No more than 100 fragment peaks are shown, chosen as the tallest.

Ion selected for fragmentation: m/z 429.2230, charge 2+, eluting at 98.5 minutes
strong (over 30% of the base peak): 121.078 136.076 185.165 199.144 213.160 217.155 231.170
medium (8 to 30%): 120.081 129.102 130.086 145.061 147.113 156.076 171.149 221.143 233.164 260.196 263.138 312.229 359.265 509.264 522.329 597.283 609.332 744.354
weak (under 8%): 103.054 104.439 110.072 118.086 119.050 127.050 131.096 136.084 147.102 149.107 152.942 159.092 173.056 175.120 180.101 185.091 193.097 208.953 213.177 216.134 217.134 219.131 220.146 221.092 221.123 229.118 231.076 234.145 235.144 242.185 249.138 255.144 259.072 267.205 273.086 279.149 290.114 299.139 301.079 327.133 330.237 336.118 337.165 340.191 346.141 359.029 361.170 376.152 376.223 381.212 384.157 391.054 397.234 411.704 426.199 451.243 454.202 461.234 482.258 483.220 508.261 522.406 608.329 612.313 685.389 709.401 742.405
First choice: DGYYVLK
Chance of being right: 99%
Elemental formula: C41H60N8O12; Theoretical neutral mass: 856.4331 Da; Share of listed intensity explained: 31%; Bonds covered: 6 of 6; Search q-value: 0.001; Observed mass: 856.431 Da; Residues whose order the peaks leave open: none
Ions assigned: immonium Y 136.08; y2 260.20; y1 147.11; y4 522.33; y1-H2O 129.10; y1-NH3 130.09; a2 145.06; y3 359.27; y5 685.39; b2 173.06; b3 336.12; y2-H2O 242.19; y6 742.41; internal YYV 426.20; internal YVL 376.22; internal GYY 384.16; internal GYYV 483.22

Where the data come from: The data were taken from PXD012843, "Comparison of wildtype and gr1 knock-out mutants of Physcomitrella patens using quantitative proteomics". Sampled organism(s): Physcomitrium patens. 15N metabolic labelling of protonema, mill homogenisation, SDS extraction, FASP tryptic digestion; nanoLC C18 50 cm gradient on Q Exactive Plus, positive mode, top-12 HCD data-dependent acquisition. Recorded for this sample: material: protonema; treatment: high light; time: 1 h; mixed genotypes: wild type background (plastid roGFP2 sensor line) and gr1 knockout. The protein sample was treated with trypsin for digestion. Fragmentation technique: HCD.